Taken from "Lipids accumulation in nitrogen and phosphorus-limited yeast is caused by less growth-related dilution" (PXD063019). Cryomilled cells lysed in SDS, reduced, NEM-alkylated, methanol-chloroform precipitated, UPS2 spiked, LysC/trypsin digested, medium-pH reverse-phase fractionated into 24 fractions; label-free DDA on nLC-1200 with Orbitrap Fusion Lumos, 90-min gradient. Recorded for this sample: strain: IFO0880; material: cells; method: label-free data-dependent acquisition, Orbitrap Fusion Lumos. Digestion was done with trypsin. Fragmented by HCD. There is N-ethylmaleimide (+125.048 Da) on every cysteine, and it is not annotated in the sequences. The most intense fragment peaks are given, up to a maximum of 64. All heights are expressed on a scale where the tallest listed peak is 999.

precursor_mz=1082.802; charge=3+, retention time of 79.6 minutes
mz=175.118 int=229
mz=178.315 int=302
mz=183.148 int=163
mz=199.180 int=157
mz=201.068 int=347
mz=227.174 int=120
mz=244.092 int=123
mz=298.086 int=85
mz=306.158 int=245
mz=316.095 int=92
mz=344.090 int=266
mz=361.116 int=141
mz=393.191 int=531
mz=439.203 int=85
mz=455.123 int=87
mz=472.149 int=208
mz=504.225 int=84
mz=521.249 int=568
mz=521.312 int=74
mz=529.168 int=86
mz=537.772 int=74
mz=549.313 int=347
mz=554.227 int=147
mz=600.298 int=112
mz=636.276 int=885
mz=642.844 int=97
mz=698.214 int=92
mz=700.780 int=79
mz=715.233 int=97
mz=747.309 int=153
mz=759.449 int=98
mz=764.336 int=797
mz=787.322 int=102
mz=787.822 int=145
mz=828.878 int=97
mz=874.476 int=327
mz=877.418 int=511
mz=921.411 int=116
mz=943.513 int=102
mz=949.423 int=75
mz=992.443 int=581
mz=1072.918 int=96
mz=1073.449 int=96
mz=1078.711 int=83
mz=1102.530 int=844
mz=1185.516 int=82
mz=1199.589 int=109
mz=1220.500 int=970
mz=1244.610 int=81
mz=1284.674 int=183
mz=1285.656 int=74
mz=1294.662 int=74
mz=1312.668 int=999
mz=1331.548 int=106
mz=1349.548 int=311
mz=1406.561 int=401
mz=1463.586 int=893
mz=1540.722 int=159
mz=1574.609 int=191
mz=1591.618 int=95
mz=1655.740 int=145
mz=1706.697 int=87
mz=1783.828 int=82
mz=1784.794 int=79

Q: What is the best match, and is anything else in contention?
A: LLANHPLDCPICDQGGECDLQDQSMR
Match confidence: 99%

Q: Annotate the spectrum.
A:
y1	175.118
y2	306.158
y3	393.191
y4	521.249
y5	636.276
y6	764.336
y7	877.418
y8	992.443
y9	1220.500
y10	1349.548
y11	1406.561
y12	1463.586
b2	227.174
b5	549.313
b7	759.449
b8	874.476
b9	1102.530
b10	1199.589
b10^2	600.298
b11	1312.668
b12	1540.722
b13	1655.740
b14	1783.828
b16^2	949.423
y4-17	504.225
y6-17	747.309
y13-17	1574.609
y13-18^2	787.322
b11-18	1294.662
a2	199.180
a11	1284.674
internal DQ	244.092
internal DC-28	316.095
internal DC	344.090
internal CPI	439.203
internal CDQ	472.149
internal CDQG	529.168
internal PLDC	554.227
y13-18^2 M+1	787.822